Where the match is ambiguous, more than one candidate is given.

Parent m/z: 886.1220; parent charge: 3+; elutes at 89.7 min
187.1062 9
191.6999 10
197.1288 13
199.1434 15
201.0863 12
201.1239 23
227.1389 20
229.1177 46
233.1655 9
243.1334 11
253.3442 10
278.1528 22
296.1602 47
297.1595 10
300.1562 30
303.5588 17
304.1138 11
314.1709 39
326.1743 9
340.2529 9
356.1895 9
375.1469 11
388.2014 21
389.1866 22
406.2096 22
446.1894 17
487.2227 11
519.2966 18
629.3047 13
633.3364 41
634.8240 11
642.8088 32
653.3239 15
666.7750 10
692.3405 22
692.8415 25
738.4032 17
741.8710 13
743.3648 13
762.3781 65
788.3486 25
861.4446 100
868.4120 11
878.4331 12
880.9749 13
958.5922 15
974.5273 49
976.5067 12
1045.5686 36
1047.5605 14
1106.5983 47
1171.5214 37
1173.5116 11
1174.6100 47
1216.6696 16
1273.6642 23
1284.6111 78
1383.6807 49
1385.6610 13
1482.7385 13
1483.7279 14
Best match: STDAASVVHSTDLVVEAIVENLQMK (very high)
Mods: none
Theoretical neutral mass: 2655.3425 Da
Precursor mass error: +0.6 ppm
Share of listed intensity explained: 72%
Bonds covered: 16 of 24
Identified fragments:
187.1062 9 int SV
191.6999 10 unknown
197.1288 13 unknown
199.1434 15 int VV
201.0863 12 int EA
201.1239 23 int DL-CO
227.1389 20 unknown
229.1177 46 int DL
233.1655 9 unknown
243.1334 11 unknown
253.3442 10 unknown
278.1528 22 y(2)
296.1602 47 int EAI-H2O
297.1595 10 unknown
300.1562 30 int VEA
303.5588 17 unknown
304.1138 11 b(3)
314.1709 39 int EAI
326.1743 9 unknown
340.2529 9 unknown
356.1895 9 int NLQ
375.1469 11 b(4)
388.2014 21 y(3)-H2O
389.1866 22 y(3)-NH3
406.2096 22 y(3)
446.1894 17 b(5)
487.2227 11 unknown
519.2966 18 y(4)
629.3047 13 unknown
633.3364 41 y(5)
634.8240 11 unknown
642.8088 32 b(13) 2+
653.3239 15 unknown
666.7750 10 unknown
692.3405 22 b(14) 2+
692.8415 25 b(14) 2+ iso1
738.4032 17 unknown
741.8710 13 b(15) 2+
743.3648 13 unknown
762.3781 65 y(6)
788.3486 25 unknown
861.4446 100 y(7)
868.4120 11 b(9)
878.4331 12 unknown
880.9749 13 unknown
958.5922 15 unknown
974.5273 49 y(8)
976.5067 12 unknown
1045.5686 36 y(9)
1047.5605 14 unknown
1106.5983 47 unknown
1171.5214 37 b(12)
1173.5116 11 unknown
1174.6100 47 y(10)
1216.6696 16 unknown
1273.6642 23 y(11)
1284.6111 78 b(13)
1383.6807 49 b(14)
1385.6610 13 unknown
1482.7385 13 b(15)
1483.7279 14 unknown

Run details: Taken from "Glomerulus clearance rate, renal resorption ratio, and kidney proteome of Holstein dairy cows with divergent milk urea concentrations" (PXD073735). The biological source of the sample is Bos taurus. The sample: strain: German Holstein; material: kidney cortex and medulla; medium: total mixed ration, 15% crude protein. Peptides were generated by digestion with trypsin. Instrument for these spectra: Q Exactive HF.